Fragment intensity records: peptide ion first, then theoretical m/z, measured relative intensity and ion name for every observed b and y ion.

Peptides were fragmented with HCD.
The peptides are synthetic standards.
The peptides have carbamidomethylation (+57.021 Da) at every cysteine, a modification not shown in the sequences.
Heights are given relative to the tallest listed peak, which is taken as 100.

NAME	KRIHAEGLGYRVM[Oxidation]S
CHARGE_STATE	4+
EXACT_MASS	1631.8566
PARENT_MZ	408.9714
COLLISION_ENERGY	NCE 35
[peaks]
962.553; 1% (b_9+)
905.532; 1% (b_8+)
792.448; 3% (b_7+)
735.426; 1% (b_6+)
728.340; 2% (y_6+)
690.897; 1% (b_12++)
671.318; 2% (y_5+)
641.362; 4% (b_11++)
606.383; 2% (b_5+)
563.312; 3% (b_10++)
535.346; 9% (b_4+)
509.945; 2% (b_13+++)
508.255; 6% (y_4+)
481.780; 11% (b_9++)
460.933; 11% (b_12+++)
453.269; 15% (b_8++)
427.911; 100% (b_11+++)
421.215; 1% (y_7++)
398.287; 1% (b_3+)
396.727; 60% (b_7++)
368.217; 20% (b_6++)
352.154; 1% (y_3+)
303.695; 25% (b_5++)
302.515; 1% (b_8+++)
285.203; 3% (b_2+)
268.177; 28% (b_4++)
264.821; 1% (b_7+++)
253.085; 3% (y_2+)
143.105; 1% (b_2++)
106.050; 20% (y_1+)

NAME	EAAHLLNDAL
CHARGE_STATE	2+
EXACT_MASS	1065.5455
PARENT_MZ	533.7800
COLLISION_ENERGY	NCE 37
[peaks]
935.458; 7% (b_9+)
864.421; 53% (b_8+)
749.394; 10% (b_7+)
635.351; 38% (b_6+)
522.267; 85% (b_5+)
409.183; 88% (b_4+)
203.139; 29% (y_2+)
201.087; 5% (b_2+)
132.102; 100% (y_1+)

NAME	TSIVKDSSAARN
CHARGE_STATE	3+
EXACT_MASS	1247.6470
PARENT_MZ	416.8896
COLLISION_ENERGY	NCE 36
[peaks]
947.490; 14% (y_9+)
848.422; 43% (y_8+)
720.327; 100% (y_7+)
605.300; 62% (y_6+)
518.268; 19% (y_5+)
474.249; 8% (y_9++)
431.236; 23% (y_4+)
424.715; 29% (y_8++)
360.199; 20% (y_3+)
302.171; 2% (b_3+)
289.162; 4% (y_2+)
216.122; 1% (y_4++)
189.087; 17% (b_2+)
133.061; 2% (y_1+)

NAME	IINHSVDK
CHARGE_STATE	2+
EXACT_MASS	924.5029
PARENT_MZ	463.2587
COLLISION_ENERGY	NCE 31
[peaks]
812.426; 45% (y_7+)
779.405; 11% (b_7+)
699.342; 100% (y_6+)
585.299; 35% (y_5+)
565.309; 4% (b_5+)
478.277; 5% (b_4+)
448.240; 38% (y_4+)
406.717; 34% (y_7++)
390.206; 3% (b_7++)
361.208; 5% (y_3+)
350.175; 20% (y_6++)
293.153; 4% (y_5++)
262.140; 20% (y_2+)
227.175; 24% (b_2+)
147.113; 48% (y_1+)

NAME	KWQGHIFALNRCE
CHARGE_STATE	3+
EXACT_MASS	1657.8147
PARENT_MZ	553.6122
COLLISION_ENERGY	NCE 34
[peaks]
1216.589; 4% (y_10+)
1022.509; 13% (y_8+)
909.425; 85% (y_7+)
765.867; 15% (y_12++)
762.356; 82% (y_6+)
750.405; 18% (b_6+)
691.319; 47% (y_5+)
672.828; 5% (y_11++)
637.320; 93% (b_5+)
608.798; 4% (y_10++)
580.287; 6% (y_9++)
578.235; 33% (y_4+)
500.262; 10% (b_4+)
484.759; 7% (b_8++)
464.192; 11% (y_3+)
449.240; 12% (b_7++)
443.240; 2% (b_3+)
375.706; 18% (b_6++)
346.163; 3% (y_5++)
319.164; 54% (b_5++)
315.182; 2% (b_2+)
308.091; 6% (y_2+)
148.060; 100% (y_1+)

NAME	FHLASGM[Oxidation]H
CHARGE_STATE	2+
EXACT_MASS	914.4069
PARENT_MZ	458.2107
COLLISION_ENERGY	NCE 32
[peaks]
631.287; 27% (y_6+)
518.203; 23% (y_5+)
447.166; 10% (y_4+)
398.219; 21% (b_3+)
384.677; 26% (y_7++)
360.134; 6% (y_3+)
303.112; 3% (y_2+)
285.135; 100% (b_2+)
156.077; 56% (y_1+)

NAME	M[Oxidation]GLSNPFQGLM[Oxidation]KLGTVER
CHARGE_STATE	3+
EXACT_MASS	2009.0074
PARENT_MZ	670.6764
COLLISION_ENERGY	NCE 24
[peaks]
1247.678; 1% (y_11+)
1119.619; 2% (y_10+)
1061.508; 1% (b_10+)
949.514; 3% (y_8+)
948.424; 1% (b_9+)
931.993; 14% (y_17++)
918.455; 1% (b_17++)
903.483; 14% (y_16++)
891.403; 3% (b_8+)
846.941; 100% (y_15++)
803.424; 33% (y_14++)
802.478; 2% (y_7+)
763.344; 1% (b_7+)
746.403; 78% (y_13++)
725.365; 3% (b_13++)
697.877; 4% (y_12++)
674.383; 5% (y_6+)
624.342; 4% (y_11++)
561.299; 15% (y_5+)
560.313; 11% (y_10++)
531.802; 1% (y_9++)
519.223; 9% (b_5+)
504.278; 1% (y_4+)
475.260; 2% (y_8++)
405.180; 9% (b_4+)
403.230; 1% (y_3+)
401.743; 2% (y_7++)
318.148; 36% (b_3+)
304.162; 1% (y_2+)
205.064; 19% (b_2+)
175.119; 2% (y_1+)

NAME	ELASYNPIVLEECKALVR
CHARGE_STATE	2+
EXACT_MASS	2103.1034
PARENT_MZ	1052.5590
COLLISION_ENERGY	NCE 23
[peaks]
1703.915; 7% (y_14+)
1540.852; 31% (y_13+)
1426.809; 100% (y_12+)
1329.756; 9% (y_11+)
1216.672; 21% (y_10+)
1117.603; 58% (y_9+)
1004.519; 29% (y_8+)
988.038; 9% (y_17++)
987.515; 15% (b_9+)
931.496; 35% (y_16++)
895.977; 32% (y_15++)
875.477; 9% (y_7+)
852.461; 16% (y_14++)
770.929; 43% (y_13++)
746.434; 8% (y_6+)
713.908; 30% (y_12++)
678.309; 15% (b_6+)
458.309; 8% (y_4+)
401.203; 6% (b_4+)
314.171; 6% (b_3+)
175.119; 8% (y_1+)